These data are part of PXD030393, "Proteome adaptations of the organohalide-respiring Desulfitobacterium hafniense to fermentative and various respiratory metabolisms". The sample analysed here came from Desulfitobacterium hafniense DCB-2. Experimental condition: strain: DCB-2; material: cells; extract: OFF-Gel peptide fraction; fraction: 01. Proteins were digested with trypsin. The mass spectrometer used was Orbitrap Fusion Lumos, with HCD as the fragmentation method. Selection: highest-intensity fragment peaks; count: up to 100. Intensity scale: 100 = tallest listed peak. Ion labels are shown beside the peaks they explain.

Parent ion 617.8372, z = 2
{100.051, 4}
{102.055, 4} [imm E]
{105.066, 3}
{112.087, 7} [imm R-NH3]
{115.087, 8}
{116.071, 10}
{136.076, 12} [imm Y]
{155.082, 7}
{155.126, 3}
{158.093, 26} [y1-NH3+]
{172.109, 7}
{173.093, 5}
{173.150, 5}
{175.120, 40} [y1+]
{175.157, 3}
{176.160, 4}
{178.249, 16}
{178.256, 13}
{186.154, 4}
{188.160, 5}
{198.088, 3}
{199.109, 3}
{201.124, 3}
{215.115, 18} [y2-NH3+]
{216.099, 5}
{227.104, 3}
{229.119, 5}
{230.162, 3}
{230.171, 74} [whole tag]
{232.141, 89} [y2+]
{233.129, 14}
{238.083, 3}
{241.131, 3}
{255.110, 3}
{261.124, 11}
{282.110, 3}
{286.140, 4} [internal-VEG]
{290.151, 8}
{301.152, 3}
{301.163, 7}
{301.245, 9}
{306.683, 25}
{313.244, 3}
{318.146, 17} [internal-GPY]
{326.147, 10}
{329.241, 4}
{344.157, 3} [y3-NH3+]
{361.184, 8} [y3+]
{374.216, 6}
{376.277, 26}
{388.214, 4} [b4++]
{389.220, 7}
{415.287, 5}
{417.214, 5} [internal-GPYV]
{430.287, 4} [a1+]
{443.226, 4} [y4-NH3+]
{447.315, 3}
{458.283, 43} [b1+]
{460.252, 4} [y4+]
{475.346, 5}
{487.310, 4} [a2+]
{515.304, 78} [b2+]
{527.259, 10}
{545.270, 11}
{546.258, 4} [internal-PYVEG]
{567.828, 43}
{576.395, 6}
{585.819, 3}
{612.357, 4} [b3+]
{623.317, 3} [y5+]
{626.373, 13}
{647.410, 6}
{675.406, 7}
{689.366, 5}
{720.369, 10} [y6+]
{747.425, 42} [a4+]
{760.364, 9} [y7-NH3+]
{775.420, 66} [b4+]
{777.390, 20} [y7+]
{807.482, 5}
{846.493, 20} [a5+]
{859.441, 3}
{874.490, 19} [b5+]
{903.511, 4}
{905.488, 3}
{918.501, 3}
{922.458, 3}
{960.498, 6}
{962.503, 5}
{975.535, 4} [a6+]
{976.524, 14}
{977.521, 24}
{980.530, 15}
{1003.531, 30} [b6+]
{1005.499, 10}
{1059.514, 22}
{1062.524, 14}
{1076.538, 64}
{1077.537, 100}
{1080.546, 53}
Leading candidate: [+229.1629]-K[+100.0160]GPYVEGR
Match confidence: 90%
PTMs: a TMT 6/10/11-plex tag on the N-terminus and succinylation on K1
Formula: C52[13C]4H88N13[15N]O17
Calculated monoisotopic mass: 1233.6556 Da
Precursor error: +3.4 ppm
Explained intensity: 48%
Bonds covered: 7 of 7
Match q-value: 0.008
Source protein: Small ribosomal subunit protein uS19 (rpsS, B8G1X0)
Species: Desulfitobacterium hafniense
Measured neutral mass: 1233.660 Da
Stretches of unproven order: none